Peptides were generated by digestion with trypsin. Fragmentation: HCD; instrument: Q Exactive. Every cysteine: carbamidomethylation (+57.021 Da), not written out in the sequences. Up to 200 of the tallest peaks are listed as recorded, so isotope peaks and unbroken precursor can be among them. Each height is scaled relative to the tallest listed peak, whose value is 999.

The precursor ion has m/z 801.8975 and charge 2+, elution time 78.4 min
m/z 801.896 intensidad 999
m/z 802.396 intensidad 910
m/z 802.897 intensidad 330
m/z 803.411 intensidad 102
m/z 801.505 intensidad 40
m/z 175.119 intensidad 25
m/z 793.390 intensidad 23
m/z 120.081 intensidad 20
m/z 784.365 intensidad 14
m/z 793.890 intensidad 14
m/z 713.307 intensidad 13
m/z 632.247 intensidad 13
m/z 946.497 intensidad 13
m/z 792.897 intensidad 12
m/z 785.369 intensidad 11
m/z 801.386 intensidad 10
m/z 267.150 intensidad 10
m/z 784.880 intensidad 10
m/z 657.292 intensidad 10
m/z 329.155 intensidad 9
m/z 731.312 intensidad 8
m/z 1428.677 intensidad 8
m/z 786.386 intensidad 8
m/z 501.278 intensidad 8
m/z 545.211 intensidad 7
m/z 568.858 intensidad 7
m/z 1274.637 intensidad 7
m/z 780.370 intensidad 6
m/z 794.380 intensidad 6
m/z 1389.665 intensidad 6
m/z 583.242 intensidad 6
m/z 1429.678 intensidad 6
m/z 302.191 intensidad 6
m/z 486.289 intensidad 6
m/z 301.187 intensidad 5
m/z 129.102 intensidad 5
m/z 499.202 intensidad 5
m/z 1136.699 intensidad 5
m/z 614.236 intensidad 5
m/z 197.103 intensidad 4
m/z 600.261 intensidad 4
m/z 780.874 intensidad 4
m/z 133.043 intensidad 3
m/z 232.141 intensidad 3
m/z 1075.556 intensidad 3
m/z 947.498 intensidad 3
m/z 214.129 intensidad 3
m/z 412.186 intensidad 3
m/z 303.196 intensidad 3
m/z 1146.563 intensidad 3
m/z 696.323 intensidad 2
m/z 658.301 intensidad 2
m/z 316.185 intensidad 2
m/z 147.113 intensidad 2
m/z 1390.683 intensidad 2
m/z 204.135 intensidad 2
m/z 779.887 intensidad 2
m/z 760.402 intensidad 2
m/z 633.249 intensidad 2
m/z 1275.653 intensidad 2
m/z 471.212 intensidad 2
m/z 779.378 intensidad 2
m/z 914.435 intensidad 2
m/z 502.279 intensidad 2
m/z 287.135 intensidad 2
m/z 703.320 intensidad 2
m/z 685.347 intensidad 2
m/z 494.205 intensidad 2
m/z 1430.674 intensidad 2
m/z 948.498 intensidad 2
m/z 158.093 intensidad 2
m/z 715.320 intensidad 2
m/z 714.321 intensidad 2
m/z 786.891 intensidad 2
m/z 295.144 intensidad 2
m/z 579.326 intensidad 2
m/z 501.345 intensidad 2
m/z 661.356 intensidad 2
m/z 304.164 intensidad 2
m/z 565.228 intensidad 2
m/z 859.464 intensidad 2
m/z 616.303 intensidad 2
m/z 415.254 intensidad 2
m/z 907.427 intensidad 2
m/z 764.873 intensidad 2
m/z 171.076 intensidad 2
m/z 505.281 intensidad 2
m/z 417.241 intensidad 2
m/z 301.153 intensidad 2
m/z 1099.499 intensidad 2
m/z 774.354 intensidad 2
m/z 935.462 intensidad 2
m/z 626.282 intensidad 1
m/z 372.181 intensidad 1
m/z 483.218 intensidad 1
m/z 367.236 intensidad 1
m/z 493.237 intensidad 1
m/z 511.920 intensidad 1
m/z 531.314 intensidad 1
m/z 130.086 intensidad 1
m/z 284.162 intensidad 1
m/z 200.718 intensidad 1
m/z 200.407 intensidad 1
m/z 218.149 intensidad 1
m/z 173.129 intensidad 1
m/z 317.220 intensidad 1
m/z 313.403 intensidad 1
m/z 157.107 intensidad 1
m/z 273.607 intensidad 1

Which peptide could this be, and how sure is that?
#1 GRDQAESVANASLER (prob. 0.99)

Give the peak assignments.
157.107,y1-H2O
158.093,y1-NH3
175.119,y1
197.103,b2-NH3
214.129,b2
287.135,y2-NH3
304.164,y2
329.155,b3
372.181,y7-NH3^2
417.241,y3
657.292,b6
658.301,b6 13C
760.402,y7
764.873,y14-NH3^2
792.897,prec-H2O^2
793.390,prec-NH3^2
793.890,prec-NH3^2 13C
801.896,prec^2
802.396,prec^2 13C
802.897,prec^2 13C2
859.464,y8
914.435,b9
946.497,y9
947.498,y9 13C
948.498,y9 13C2
1075.556,y10
1099.499,b11
1146.563,y11
1274.637,y12
1389.665,y13
1428.677,b14
1429.678,b14 13C
1430.674,b14 13C2

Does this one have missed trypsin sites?
1 left uncut: after R2.

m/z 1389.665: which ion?
m/z 1389.665 is identified as y13, representing the last 13 residues (DQAESVANASLER), charge 1+.

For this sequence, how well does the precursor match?
+2.9 ppm, based on a calculated m/z of 801.8952.